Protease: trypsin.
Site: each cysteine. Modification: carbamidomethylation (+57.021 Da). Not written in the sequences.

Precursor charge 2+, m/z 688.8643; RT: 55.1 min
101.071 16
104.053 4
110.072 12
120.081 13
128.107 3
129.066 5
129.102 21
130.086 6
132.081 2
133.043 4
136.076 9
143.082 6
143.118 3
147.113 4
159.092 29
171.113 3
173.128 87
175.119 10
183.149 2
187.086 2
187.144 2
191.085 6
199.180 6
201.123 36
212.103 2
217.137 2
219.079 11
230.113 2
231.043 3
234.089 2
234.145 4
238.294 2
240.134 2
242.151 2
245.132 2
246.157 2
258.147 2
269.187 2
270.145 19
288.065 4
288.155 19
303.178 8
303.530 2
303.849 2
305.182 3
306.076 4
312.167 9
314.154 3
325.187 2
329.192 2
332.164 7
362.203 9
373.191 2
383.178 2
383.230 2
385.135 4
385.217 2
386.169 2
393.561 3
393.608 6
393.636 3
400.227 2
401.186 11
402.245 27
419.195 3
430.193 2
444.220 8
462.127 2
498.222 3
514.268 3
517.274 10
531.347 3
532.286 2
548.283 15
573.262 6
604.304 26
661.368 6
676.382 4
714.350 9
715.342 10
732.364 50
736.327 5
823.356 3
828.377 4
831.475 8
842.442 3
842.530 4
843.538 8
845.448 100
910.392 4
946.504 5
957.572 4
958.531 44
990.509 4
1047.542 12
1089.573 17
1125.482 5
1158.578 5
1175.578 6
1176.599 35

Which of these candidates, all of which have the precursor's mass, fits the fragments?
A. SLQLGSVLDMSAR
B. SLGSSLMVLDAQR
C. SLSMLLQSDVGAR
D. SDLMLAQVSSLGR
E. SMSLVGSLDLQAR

Best fit: C
Matched fragment ions of the b and y series: 4 for A, 5 for B, 15 for C, 1 for D and 5 for E.

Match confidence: 0.99
Peak identities:
175.12 → y1
246.16 → y2
303.18 → y3
402.25 → y4
517.27 → y5
604.30 → y6
732.36 → y7
845.45 → y8
958.53 → y9
1089.57 → y10
1176.60 → y11
201.12 → b2
288.16 → b3
419.20 → b4
532.29 → b5
385.22 → y4-NH3
714.35 → y7-H2O
715.34 → y7-NH3
270.15 → b3-H2O
401.19 → b4-H2O
514.27 → b5-H2O
842.44 → b8-H2O
173.13 → a2
129.07 → int(GA)
191.09 → int(SM-CO)
217.14 → int(ML-CO)
219.08 → int(SM)
242.15 → int(LQ)
245.13 → int(ML)
314.15 → int(LSM-H2O)
332.16 → int(LSM)
430.19 → int(QSDV)
101.07 → imm Q
104.05 → imm M
Probably co-isolated: SIQTDGLLWGASK/2 at m/z 688.36, with y1 147.11, y2 234.15, y3 305.18, y4 362.20, y5 548.28, y6 661.37, y8 831.48, y9 946.50, y10 1047.54